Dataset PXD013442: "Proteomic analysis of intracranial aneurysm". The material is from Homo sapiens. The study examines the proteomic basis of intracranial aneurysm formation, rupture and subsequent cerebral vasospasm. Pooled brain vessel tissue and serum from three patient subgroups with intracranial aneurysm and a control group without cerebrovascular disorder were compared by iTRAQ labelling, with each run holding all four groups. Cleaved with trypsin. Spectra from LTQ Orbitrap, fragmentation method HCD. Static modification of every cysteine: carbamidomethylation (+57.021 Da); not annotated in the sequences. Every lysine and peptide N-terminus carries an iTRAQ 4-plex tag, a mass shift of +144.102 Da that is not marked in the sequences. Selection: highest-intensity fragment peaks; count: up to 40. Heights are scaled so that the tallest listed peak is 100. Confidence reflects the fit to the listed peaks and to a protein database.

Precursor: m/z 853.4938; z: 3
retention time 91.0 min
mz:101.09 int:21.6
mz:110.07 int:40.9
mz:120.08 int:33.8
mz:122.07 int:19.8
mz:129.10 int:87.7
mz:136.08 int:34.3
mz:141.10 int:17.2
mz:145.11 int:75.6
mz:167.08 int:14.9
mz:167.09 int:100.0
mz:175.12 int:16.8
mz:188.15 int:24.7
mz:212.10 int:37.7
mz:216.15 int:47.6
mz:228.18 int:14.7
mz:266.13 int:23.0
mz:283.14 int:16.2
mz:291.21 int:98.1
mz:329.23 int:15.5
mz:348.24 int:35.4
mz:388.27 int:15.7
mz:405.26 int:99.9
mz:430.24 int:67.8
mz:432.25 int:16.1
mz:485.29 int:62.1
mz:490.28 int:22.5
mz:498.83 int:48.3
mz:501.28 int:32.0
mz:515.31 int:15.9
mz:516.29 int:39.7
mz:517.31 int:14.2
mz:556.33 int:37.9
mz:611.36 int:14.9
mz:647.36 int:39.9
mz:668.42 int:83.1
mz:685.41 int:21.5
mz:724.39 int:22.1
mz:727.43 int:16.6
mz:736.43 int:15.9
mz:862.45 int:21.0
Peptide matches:
1. ALPGQLKPFETLLSQNQGGK (confidence 99%)
Modified residues: only the fixed ones
Chemical formula: C107[13C]9H192N29[15N]3O32
Bonds covered: 10 of 19
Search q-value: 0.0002
Organism: Homo sapiens
Fragment annotation:
y1	291.21
y2	348.24
y3	405.26
y5	647.36
y7	862.45
b1	216.15
b2	329.23
b5	611.36
b7²⁺	498.83
b10²⁺	685.41
y4-H2O	515.31
y4-NH3	516.29
y12-H2O²⁺	724.39
a1	188.15
int. PGQ	283.14
int. PGQLK	668.42
imm(F)	120.08
whole tag	145.11